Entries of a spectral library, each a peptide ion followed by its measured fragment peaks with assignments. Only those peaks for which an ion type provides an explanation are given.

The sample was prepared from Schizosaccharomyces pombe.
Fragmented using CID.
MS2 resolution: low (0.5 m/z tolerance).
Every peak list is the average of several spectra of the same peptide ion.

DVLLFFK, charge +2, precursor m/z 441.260
187.10; 22% a2
215.20; 20% b2
294.20; 2% y2
328.20; 8% b3
423.10; 8% b4-H2O or y3-H2O
432.20; 13% precursor-H2O^2
554.50; 17% y4
667.50; 100% y5
668.50; 3% y5 M+1
Probability correct: 95%

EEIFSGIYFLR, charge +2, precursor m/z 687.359
259.00; 5% b2
288.20; 7% y2
354.20; 9% b3-H2O
435.30; 28% y3
501.20; 17% b4-H2O
502.30; 6% b4-H2O M+1
519.30; 5% b4
558.40; 6% y9^2
578.40; 5% a5
588.30; 15% b5-H2O
598.30; 100% y4
645.30; 9% b6-H2O
678.30; 18% precursor-H2O^2
711.50; 10% y5
768.50; 48% y6
855.50; 57% y7
856.50; 9% y7 M+1
1002.50; 36% y8
1003.50; 10% y8 M+1
1115.70; 16% y9
1199.60; 6% b10
Probability correct: 99%

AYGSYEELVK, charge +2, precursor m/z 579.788
207.10; 17% a2
235.10; 15% b2
470.30; 8% y4-H2O
544.70; 46% y9^2
617.30; 12% y5
653.30; 11% b6-H2O
671.20; 14% b6
780.30; 22% y6
867.40; 12% y7
924.40; 100% y8
925.50; 37% y8 M+1
Probability correct: 99%

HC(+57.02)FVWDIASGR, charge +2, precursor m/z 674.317
280.10; 5% b2-H2O
281.10; 10% b2-NH3
298.10; 33% b2
319.20; 5% y3
390.30; 9% y4
427.20; 21% b3-H2O
428.30; 5% b3-H2O M+1
445.20; 10% b3
503.30; 52% y5
504.40; 8% y5 M+1
516.20; 5% a4
544.10; 25% b4
605.80; 10% y10^2
618.30; 19% y6
665.30; 40% precursor-H2O^2
730.20; 9% b5
731.30; 5% b5 M+1
804.40; 69% y7
805.50; 18% y7 M+1
845.40; 32% b6
846.40; 11% b6 M+1
903.40; 51% y8
904.50; 16% y8 M+1
958.50; 5% b7
1029.30; 7% b8
1050.50; 100% y9
1051.60; 43% y9 M+1
1193.60; 5% y10-NH3
1210.50; 33% y10
1211.50; 18% y10 M+1
Probability correct: 99%

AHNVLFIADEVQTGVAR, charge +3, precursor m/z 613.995
246.20; 30% y2
345.30; 31% y3
402.20; 84% y4
403.20; 16% y4 M+1
433.90; 15% b8^2
503.30; 66% y5
504.40; 17% y5 M+1
535.30; 21% b5
555.80; 53% b10^2
579.90; 17% y11^2
596.50; 88% b11-H2O^2
605.40; 75% b11^2
631.40; 81% y6
632.40; 18% y6 M+1
669.40; 59% b12^2
682.40; 28% b6
720.00; 87% b13^2
730.40; 50% y7
748.50; 59% b14^2
789.10; 47% b15-H2O^2
795.50; 33% b7
796.40; 15% b7 M+1
798.10; 100% b15^2
824.60; 27% b16-H2O^2
833.40; 45% b16^2
866.50; 18% b8
974.50; 29% y9
1110.60; 23% b10
1111.50; 15% b10 M+1
Probability correct: 99%

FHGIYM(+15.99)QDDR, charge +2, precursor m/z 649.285
285.10; 45% b2
290.20; 20% y2
324.20; 10% b3-H2O
455.00; 100% b4
600.40; 13% b5-H2O
680.20; 10% y5
843.20; 25% y6
1008.40; 28% b8
1009.50; 13% b8 M+1
1013.50; 96% y8
1014.50; 32% y8 M+1
Probability correct: 99%